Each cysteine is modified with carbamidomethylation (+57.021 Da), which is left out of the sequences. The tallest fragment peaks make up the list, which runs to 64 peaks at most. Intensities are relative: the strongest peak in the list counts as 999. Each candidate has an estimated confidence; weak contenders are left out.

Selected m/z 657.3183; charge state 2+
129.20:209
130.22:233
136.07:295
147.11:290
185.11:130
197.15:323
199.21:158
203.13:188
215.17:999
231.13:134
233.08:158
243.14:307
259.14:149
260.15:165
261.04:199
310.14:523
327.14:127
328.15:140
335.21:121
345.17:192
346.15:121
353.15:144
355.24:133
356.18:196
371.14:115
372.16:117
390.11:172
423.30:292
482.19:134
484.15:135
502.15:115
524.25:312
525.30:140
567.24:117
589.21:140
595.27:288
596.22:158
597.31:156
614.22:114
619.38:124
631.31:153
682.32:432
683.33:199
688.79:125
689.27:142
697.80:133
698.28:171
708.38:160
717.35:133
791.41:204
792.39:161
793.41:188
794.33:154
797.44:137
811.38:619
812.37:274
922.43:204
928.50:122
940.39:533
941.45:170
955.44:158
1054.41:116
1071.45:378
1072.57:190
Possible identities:
1. ELMEESATLYK (0.99)
Calculated monoisotopic mass: 1312.6221 Da | Matched intensity: 52% | Bond coverage: 9 of 10 | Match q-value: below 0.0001
Ion assignments:
147.11	y1
310.14	y2
423.30	y3
524.25	y4
595.27	y5
682.32	y6
811.38	y7
940.39	y8
1071.45	y9
243.14	b2
793.41	y7-H2O
922.43	y8-H2O
1054.41	y9-NH3
356.18	b3-H2O
614.22	b5-H2O
215.17	a2
136.07	imm(Y)
525.30	y4 M+1
683.33	y6 M+1
812.37	y7 M+1
941.45	y8 M+1
1072.57	y9 M+1

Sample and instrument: Organism: Trichodesmium erythraeum IMS101. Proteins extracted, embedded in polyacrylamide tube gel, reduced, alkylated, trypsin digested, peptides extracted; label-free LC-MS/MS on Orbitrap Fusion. Sample details: strain: IMS101. Proteolysis was carried out with trypsin. Instrument used: Orbitrap Fusion. Fragments were measured at unit resolution, so match them within 0.5 m/z.